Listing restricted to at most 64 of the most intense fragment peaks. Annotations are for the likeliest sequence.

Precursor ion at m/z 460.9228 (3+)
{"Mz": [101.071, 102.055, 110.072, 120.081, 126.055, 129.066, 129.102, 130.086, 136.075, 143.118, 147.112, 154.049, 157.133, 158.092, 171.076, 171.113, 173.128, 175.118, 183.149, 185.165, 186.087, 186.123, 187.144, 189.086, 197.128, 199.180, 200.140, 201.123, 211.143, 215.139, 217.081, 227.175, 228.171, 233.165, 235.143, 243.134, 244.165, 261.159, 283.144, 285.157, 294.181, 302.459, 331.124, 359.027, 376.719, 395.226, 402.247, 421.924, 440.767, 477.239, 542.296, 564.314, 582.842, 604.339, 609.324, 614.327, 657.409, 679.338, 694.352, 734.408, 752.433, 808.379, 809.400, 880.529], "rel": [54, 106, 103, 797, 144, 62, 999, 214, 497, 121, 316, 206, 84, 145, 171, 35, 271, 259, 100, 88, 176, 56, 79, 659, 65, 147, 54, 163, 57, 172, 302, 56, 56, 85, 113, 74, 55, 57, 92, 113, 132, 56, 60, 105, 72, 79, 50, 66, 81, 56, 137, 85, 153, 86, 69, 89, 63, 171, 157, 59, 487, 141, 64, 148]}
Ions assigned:
147.11,y_1 +K
294.18,y_2 +F
395.23,y_3 +T
542.30,y_4 +F
752.43,y_6 +PI
376.72,y_6^2+
880.53,y_7 +K
440.77,y_7^2+
582.84,y_10^2+ +NAV
217.08,b_2 +SE
331.12,b_3 +N
129.10,y_1-18
130.09,y_1-17
189.09,a_2
285.16,int NAV
102.06,immonium E
120.08,immonium F
Putative peptide: SENAVKPIFTFK (99%)
Modified residues: none | Formula: C65H101N15O18 | Calculated monoisotopic mass: 1379.7449 Da | Precursor error: +1.2 ppm | Matched intensity: 48% | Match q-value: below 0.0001 | Source protein: Glutamate-rich WD repeat-containing protein 1 (100117224, A0A7M7QG19) | Position in protein: 212-223 | Observed mass: 1379.747 Da | Order taken from the database: S1-E2, A4-V5, P7-I8

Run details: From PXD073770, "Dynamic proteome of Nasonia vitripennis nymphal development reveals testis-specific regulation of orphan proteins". The sample material stems from Nasonia vitripennis. Digestion protease: trypsin. The instrument in this experiment was Q Exactive HF.